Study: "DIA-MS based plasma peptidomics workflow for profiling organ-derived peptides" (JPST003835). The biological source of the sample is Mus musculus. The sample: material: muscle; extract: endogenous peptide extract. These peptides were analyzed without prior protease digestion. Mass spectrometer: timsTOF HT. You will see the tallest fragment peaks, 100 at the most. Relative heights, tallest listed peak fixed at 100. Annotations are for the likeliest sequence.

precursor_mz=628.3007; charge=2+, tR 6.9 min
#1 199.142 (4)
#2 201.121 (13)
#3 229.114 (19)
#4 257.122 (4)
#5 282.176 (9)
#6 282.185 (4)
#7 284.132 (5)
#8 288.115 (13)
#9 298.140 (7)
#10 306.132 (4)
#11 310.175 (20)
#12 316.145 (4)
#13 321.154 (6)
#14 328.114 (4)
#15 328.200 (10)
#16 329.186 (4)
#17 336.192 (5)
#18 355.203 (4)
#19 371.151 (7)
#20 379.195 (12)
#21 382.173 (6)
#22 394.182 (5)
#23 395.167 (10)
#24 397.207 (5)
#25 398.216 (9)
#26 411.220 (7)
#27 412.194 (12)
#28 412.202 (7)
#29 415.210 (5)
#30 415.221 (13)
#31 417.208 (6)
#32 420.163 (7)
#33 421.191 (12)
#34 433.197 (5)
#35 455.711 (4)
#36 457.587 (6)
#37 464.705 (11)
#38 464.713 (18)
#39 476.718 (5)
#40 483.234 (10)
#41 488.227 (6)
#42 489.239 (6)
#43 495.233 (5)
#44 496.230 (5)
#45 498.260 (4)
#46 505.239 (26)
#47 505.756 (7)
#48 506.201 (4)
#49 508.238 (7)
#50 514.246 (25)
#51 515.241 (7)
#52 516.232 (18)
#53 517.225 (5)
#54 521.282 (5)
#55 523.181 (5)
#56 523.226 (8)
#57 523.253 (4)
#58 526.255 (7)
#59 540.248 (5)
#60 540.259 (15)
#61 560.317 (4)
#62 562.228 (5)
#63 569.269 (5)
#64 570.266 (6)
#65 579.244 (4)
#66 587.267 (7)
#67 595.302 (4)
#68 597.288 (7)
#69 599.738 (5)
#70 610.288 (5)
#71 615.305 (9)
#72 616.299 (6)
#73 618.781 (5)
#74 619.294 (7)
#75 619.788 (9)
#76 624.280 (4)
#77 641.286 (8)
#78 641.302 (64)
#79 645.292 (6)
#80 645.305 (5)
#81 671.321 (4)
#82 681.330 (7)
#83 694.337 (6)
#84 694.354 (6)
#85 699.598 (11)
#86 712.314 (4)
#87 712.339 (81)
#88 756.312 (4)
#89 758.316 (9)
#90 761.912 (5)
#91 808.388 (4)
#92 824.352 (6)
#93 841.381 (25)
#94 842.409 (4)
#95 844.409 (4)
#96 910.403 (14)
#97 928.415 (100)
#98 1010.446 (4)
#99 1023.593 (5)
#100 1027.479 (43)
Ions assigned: 284.13 [y2]; 412.19 [y3]; 540.25 [y4]; 641.30 [y5]; 321.15 [y5^2+]; 712.34 [y6]; 841.38 [y7]; 421.19 [y7^2+]; 928.42 [y8]; 464.71 [y8^2+]; 1027.48 [y9]; 514.25 [y9^2+]; 229.11 [b2]; 415.22 [b4]; 615.31 [b6]; 844.41 [b8]; 394.18 [y3-18]; 395.17 [y3-17]; 523.23 [y4-17]; 624.28 [y5-17]; 694.34 [y6-18]; 824.35 [y7-17]; 910.40 [y8-18]; 455.71 [y8-18^2+]; 1010.45 [y9-17]; 505.24 [y9-18^2+]; 310.18 [b3-18]; 397.21 [b4-18]; 526.26 [b5-18]; 597.29 [b6-18]; 201.12 [a2]; 619.29 [parent-18^2+]; 619.79 [parent-17^2+]
First choice: EVVSEATQQQH - 0.99
PTMs: none
Molecular formula: C51H82N16O21
Calculated mass: 1254.5840 Da
Source protein: Desmin (Des, P31001)
Species: Mus musculus
Observed mass: 1254.587 Da
Order taken from the database: E1-V2, Q10-H11